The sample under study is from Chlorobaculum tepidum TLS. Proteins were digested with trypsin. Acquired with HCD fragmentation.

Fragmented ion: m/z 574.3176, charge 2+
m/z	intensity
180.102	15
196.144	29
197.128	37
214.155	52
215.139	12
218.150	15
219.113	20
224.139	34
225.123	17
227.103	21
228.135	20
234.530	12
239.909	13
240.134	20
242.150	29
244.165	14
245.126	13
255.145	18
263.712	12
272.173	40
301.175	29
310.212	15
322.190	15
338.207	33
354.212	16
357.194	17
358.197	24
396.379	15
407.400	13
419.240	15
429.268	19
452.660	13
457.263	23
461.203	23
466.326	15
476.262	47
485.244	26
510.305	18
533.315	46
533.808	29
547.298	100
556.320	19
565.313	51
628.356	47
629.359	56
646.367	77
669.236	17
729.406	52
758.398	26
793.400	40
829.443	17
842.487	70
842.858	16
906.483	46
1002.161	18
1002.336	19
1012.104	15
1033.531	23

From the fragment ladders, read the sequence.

For the precursor at m/z 574.3176 in charge state 2+, the neutral mass is 1146.621 Da.

y series from the C-terminal end, starting value H2O + H+ (19.018):
y2 272.173: +253.155 = a mass that would fit P + R
y3 419.240: +147.067 = F
y4 476.262: +57.022 = G
y5 547.298: +71.036 = A
y6 646.367: +99.069 = V
y7 793.400: +147.033 = M(+15.99)
y8 906.483: +113.083 = L/I
Step from the final y ion to the whole peptide (MH+): 241.14 = a mass that would fit L/I + Q

Sequence with mass gaps: {241.14}LM(+15.99)VAGF{253.155}. L is written for L/I.

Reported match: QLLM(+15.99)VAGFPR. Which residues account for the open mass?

Gap 241.14 -> QL (241.143)
Gap 253.155 -> PR (253.154)
Calculated mass 1146.622 Da; observed 1146.621 Da.

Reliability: high
Peak assignments: a2 = 214.155 | b2-H2O = 224.139 | b2-NH3 = 225.123 | int(VAG) = 228.135 | b2 = 242.150 | y2-NH3 = 255.145 | y2 = 272.173 | b3-NH3 = 338.207 | y3 = 419.240 | y4 = 476.262 | b4-NH3 = 485.244 | y5 = 547.298 | prec-H2O++ = 565.313 | y6 = 646.367 | y7-CH4SO = 729.406 | y7 = 793.400 | y8-CH4SO = 842.487 | y8 = 906.483